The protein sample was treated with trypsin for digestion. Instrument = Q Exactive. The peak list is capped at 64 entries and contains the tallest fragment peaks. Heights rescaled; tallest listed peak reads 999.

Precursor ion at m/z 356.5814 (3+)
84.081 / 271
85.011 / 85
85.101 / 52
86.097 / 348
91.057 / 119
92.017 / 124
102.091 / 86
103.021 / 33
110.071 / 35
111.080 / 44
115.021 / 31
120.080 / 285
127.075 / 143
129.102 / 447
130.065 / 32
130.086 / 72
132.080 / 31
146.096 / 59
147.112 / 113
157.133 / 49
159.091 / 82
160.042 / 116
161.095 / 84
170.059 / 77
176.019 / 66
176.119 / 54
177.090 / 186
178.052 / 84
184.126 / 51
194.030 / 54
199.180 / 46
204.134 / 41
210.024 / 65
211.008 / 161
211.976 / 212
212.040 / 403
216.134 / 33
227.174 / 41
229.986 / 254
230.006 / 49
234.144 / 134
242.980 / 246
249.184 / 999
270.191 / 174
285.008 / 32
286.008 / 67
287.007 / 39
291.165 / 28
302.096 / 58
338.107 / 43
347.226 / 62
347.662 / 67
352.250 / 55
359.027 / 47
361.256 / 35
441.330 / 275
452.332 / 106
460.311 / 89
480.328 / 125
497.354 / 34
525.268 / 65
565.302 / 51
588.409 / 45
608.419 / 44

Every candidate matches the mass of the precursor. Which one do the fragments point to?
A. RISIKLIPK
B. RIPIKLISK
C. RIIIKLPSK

Option B.

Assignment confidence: confident, 99%
Identified fragments:
mz,ion
84.081,Imm-K-NH3
86.097,Imm-L/I
129.102,y_1-H2O
130.086,y_1-NH3
147.112,y_1
184.126,b_3(2+)
216.134,y_2-H2O
234.144,y_2
270.191,b_2
347.226,y_3
352.250,b_6-H2O(2+)
361.256,b_6(2+)
452.332,a_4
460.311,y_4
480.328,b_4
588.409,y_5
608.419,b_5